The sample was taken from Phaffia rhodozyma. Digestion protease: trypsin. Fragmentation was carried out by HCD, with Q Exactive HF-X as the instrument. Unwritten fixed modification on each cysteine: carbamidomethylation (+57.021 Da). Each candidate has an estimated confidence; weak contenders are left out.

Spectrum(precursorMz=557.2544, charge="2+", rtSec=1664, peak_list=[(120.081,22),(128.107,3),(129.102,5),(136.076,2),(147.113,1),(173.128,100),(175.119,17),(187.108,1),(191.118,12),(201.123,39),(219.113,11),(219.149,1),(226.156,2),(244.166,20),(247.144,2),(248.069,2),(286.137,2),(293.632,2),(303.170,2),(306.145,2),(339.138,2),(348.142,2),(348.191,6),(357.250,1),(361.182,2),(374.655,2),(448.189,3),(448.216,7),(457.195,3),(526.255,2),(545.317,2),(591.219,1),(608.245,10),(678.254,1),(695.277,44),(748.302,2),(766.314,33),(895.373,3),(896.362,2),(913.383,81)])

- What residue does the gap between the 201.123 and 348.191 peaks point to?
  Peak-to-peak difference 147.068; matches phenylalanine (F), residue mass 147.068.

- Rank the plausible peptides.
  TVFASCSADR
Confidence: near certain

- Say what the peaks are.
  120.08 = F immonium, 173.13 = a2+, 175.12 = y1+, 191.12 = internal-FA-CO, 201.12 = b2+, 219.11 = internal-FA, 219.15 = internal-VF-CO, 247.14 = internal-VF, 248.07 = internal-SC, 306.15 = internal-FAS, 339.14 = y6-H2O++, 348.14 = y6++, 348.19 = b3+, 361.18 = y3+, 374.66 = y7-H2O++, 448.19 = y8-H2O++, 448.22 = y4+, 457.20 = y8++, 591.22 = y5-NH3+, 608.25 = y5+, 678.25 = y6-NH3+, 695.28 = y6+, 748.30 = y7-H2O+, 766.31 = y7+, 895.37 = y8-H2O+, 896.36 = y8-NH3+, 913.38 = y8+

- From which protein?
  Glutamate-rich WD repeat-containing protein 1 (A0A0F7SII3), residues 342 to 351.

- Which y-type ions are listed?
  y1, y3, y4, y5, y6, y7 and y8.

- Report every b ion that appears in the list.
  b2 and b3.

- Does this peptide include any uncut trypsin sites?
  None.